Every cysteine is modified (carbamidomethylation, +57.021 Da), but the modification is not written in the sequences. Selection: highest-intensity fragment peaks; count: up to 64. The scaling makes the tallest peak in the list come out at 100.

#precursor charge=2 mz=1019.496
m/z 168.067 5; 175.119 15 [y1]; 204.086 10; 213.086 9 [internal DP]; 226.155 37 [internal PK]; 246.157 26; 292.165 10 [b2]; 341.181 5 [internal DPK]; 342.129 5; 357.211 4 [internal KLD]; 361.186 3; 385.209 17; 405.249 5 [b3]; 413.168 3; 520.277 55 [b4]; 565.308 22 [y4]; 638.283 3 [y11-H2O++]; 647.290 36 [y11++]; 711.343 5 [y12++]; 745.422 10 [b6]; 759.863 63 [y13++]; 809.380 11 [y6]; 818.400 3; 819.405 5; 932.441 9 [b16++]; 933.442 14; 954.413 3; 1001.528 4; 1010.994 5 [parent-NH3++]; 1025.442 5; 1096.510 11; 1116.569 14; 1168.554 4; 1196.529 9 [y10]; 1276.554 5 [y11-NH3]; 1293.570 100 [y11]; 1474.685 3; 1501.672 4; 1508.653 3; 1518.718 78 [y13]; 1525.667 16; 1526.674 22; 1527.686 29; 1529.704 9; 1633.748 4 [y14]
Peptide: YKLDPKPGNTDEDVQYR (high, 99%)
Chemical formula: C89H136N24O31
Calculated monoisotopic mass: 2036.9803 Da
Bond coverage: 9 of 16

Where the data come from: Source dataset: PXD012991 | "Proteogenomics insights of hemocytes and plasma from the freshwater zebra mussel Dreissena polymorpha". The sample originates from Dreissena polymorpha. The proteins underwent trypsin digestion. The mass spectrometer used for acquisition was Q Exactive.